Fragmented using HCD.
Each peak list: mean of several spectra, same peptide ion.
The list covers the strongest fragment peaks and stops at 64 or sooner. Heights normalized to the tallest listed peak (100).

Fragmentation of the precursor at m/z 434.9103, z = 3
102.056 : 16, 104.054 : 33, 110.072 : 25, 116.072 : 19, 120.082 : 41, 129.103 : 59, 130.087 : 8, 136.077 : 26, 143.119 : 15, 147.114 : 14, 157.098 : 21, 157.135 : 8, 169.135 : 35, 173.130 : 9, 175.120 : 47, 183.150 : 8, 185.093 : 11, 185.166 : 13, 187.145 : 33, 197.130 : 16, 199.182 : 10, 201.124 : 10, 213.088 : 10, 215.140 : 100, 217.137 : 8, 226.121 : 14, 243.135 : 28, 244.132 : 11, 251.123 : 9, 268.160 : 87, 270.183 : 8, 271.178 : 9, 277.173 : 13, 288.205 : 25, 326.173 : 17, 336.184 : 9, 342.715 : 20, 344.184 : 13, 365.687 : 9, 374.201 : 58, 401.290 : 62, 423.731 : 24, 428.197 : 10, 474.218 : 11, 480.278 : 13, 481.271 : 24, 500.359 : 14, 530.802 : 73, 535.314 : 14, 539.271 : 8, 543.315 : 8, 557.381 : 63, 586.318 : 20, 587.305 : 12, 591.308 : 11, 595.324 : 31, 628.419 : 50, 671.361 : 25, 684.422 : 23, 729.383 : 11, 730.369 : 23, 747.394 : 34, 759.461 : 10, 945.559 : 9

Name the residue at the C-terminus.
R, that is, arginine.

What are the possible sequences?
IETLVPDFRGR
Confidence: 0.99
Alternatives: -

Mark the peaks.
[(102.056, "E immonium"), (120.082, "F immonium"), (169.135, "VP-CO internal"), (175.120, "y1"), (185.093, "PD-CO internal"), (197.130, "VP internal"), (213.088, "PD internal"), (215.140, "a2"), (243.135, "b2"), (268.160, "y4++"), (326.173, "b3-H2O"), (344.184, "b3"), (365.687, "y6-NH3++"), (374.201, "y6++"), (423.731, "y7++"), (480.278, "y8++"), (530.802, "y9++"), (535.314, "y4"), (586.318, "y10-H2O++"), (595.324, "y10++"), (729.383, "y6-H2O"), (730.369, "y6-NH3"), (747.394, "y6")]

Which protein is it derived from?
Lipoyl synthase (lipA, P60716), residues 165 to 175.

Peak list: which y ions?
y1, y4, y6, y7, y8, y9 and y10.

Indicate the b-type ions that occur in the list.
b2 and b3.

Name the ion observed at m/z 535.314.
The peak at m/z 535.314 belongs to y4, i.e. the last 4 residues (FRGR), charge 1+.